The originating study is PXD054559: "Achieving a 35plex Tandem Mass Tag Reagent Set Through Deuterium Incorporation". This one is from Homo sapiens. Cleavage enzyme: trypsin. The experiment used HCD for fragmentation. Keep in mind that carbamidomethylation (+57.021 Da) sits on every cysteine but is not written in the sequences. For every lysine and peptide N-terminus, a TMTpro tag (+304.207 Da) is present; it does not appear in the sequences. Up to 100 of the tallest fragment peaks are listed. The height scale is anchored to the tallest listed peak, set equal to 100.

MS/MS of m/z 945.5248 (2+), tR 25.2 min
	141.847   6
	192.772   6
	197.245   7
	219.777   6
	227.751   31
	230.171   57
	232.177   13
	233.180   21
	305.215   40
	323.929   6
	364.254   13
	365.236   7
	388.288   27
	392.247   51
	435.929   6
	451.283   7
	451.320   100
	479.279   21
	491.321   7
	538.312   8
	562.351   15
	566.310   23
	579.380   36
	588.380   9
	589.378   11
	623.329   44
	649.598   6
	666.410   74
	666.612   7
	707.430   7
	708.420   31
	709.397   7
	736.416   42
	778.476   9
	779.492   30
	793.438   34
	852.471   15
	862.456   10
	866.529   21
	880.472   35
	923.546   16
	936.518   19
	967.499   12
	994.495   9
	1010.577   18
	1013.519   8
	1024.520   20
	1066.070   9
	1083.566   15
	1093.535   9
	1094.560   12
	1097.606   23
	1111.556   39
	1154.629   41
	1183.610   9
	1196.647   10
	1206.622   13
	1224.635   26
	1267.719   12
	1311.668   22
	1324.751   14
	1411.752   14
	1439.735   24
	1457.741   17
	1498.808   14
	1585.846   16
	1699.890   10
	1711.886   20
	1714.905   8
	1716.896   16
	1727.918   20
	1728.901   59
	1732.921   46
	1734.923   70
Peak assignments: y1 (451.320); y2 (579.380); y3 (666.410); y4 (779.492); y5 (866.529); y6 (923.546); y7 (1010.577); y8 (1097.606); y9 (1154.629); y10 (1267.719); y11 (1324.751); y12 (1411.752); y13 (1498.808); b1 (392.247); b2 (479.279); b3 (566.310); b4 (623.329); b5 (736.416); b6 (793.438); b7 (880.472); b8 (967.499); b9 (1024.520); b10 (1111.556); b11 (1224.635); b12 (1311.668); b13 (1439.735); y2-NH3 (562.351); b7-H2O (862.456); b10-H2O (1093.535); b11-H2O (1206.622); a1 (364.254); a2 (451.283); a3 (538.312); a5 (708.420); a7 (852.471); a10 (1083.566); a11 (1196.647); parent-H2O++ (936.518); cleaved tag (305.215)
Candidate sequences: {"SSSGLGSSGSLSQK": "99%"}
Modifications: only the fixed ones; Error: -0.0 ppm; Matched intensity: 63%; Bond coverage: 13 of 13; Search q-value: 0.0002; Protein: Mediator of RNA polymerase II transcription subunit 1 (MED1, Q15648)